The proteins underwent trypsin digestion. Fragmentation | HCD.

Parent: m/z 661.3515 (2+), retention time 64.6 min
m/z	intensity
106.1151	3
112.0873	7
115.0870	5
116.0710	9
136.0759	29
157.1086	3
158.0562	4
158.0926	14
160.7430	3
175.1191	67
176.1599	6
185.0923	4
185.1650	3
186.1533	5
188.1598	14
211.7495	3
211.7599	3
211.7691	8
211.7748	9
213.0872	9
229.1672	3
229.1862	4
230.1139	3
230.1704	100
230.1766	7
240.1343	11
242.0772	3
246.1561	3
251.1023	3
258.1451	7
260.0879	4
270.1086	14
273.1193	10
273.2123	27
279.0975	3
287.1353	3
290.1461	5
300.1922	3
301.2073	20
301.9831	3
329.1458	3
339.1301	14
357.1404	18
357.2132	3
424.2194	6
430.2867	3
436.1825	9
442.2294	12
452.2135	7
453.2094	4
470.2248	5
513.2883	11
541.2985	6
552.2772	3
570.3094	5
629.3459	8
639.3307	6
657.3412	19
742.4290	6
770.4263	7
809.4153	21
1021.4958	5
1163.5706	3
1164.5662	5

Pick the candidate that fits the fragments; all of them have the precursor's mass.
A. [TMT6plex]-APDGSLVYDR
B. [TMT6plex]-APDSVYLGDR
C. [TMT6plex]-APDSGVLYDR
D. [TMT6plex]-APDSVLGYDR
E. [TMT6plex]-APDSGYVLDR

A, i.e. [TMT6plex]-APDGSLVYDR.

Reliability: almost certain
Fragment annotation: cleaved tag (230.1704), y1 (175.1191), imm(Y) (136.0759), a1 (273.2123), y7 (809.4153), b1 (301.2073), b5 (657.3412), internal PDGS (357.1404), internal PDG (270.1086), y1-17 (158.0926), internal GSL-18 (240.1343), b3 (513.2883), y2-17 (273.1193), internal PD (213.0872), y3-17 (436.1825), a5 (629.3459), b6 (770.4263), imm(R-17) (112.0873), internal GSL (258.1451), a6 (742.4290), b5-18 (639.3307), b4 (570.3094), y9 (1021.4958), internal PDGSL (470.2248), y2 (290.1461), internal DGS (260.0879), internal PD-28 (185.0923), y3 (453.2094), y1-18 (157.1086), internal GSLV (357.2132), y4 (552.2772), internal DGS-18 (242.0772), internal YD-28 (251.1023), internal SLV (300.1922), internal YD (279.0975)